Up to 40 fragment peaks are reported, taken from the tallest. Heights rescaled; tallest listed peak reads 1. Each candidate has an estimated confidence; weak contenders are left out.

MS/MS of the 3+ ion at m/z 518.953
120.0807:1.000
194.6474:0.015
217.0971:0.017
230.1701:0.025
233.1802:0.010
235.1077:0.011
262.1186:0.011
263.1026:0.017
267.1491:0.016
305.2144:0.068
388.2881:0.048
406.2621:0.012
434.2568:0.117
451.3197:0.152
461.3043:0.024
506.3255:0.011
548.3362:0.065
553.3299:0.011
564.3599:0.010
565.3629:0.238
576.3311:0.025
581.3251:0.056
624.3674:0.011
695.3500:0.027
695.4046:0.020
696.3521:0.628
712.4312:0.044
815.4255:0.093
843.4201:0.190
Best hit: (tmtpro)-EFDFFNK(tmtpro) (confidence 0.99)
Calculated monoisotopic mass: 1553.8375 Da | Share of listed intensity explained: 92% | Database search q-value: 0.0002 | Order taken from the database: none
Fragment ions: immonium F = 120.0807, b3 = 696.3521, y2 = 565.3629, b4 = 843.4201, y1 = 451.3197, b1 = 434.2568, a4 = 815.4255, tag ion = 305.2144, y2-NH3 = 548.3362, b2 = 581.3251, y3 = 712.4312, y3-NH3 = 695.4046, int(FD) = 263.1026, a1 = 406.2621, int(FN) = 262.1186, a2 = 553.3299, int(FD-CO) = 235.1077

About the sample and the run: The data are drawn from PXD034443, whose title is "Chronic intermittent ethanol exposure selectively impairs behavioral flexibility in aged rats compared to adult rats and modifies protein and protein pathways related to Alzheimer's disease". Origin (species): Rattus norvegicus. Conditions of this sample: material: hippocampus; time: young adult (8 weeks old at start); tmt mix: ethanol gavage and water gavage rats; fraction: 8. For digestion, trypsin was used. Spectrometer: Q Exactive HF.